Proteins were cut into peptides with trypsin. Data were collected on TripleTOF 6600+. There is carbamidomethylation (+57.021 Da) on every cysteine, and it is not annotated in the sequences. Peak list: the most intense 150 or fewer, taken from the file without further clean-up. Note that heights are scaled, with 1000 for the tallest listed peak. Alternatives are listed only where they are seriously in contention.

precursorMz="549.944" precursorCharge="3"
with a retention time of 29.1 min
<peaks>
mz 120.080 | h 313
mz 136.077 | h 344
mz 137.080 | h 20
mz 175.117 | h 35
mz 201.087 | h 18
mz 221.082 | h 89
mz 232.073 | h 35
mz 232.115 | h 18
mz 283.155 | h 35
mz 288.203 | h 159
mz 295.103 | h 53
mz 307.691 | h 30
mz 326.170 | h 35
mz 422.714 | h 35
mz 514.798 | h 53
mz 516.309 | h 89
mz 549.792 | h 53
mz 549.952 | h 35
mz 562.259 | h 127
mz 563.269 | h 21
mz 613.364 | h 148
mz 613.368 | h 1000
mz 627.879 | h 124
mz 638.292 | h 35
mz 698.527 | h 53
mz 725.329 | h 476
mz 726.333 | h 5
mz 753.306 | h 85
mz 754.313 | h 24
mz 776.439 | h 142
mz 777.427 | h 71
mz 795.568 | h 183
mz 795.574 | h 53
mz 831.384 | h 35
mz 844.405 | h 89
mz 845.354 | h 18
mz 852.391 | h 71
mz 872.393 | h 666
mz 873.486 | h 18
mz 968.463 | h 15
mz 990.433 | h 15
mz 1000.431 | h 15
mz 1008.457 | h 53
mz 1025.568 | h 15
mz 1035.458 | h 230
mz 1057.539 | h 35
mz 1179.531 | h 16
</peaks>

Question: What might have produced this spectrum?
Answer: REFEYFYPLDIR
Probability: 99%

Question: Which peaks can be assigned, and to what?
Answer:
y1 175.117
y2 288.203
y4 516.309
y5 613.368
y6 776.439
b4 562.259
b5 725.329
b6 872.393
b7 1035.458
a6 844.405
int(PLD) 326.170
immonium F 120.080
immonium Y 136.077
immonium Y+i 137.080
b5+i 726.333

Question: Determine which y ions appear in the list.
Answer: y1, y2, y4, y5 and y6.

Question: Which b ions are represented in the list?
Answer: b4, b5, b6 and b7.